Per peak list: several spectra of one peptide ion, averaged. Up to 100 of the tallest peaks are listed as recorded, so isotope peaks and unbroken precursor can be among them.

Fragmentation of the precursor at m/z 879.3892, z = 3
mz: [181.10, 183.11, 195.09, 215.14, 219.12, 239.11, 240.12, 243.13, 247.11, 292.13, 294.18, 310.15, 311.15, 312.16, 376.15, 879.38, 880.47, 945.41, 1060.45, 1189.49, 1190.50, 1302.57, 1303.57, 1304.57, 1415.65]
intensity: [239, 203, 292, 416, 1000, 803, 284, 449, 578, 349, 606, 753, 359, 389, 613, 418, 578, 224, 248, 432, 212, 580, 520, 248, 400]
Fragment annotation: [(183.11, "b_2-CH4SO"), (215.14, "int LE-CO"), (219.12, "a_2"), (243.13, "int LE"), (247.11, "b_2"), (294.18, "y_2"), (312.16, "b_3-CH4SO"), (376.15, "b_3"), (879.38, "prec³⁺"), (945.41, "y_7"), (1060.45, "y_8"), (1189.49, "y_9"), (1190.50, "y_9 iso1"), (1302.57, "y_10"), (1303.57, "y_10 iso1"), (1304.57, "y_10 iso2"), (1415.65, "y_11")]
Putative peptide: M(ox)VEMGKYDNHLLEDYTEEEFK, probability 90%
PTMs: oxidation on M1; Chemical formula: C115H170N26O41S2; Backbone bonds with an ion: 8 of 20; Protein match: Ribonucleoside-diphosphate reductase 1 subunit alpha (nrdA, P00452); Order not shown by the fragments: M1-V2, M4-H10, Y15-E19, F20-K21

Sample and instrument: Organism(s): Escherichia coli. The method of fragmentation was HCD.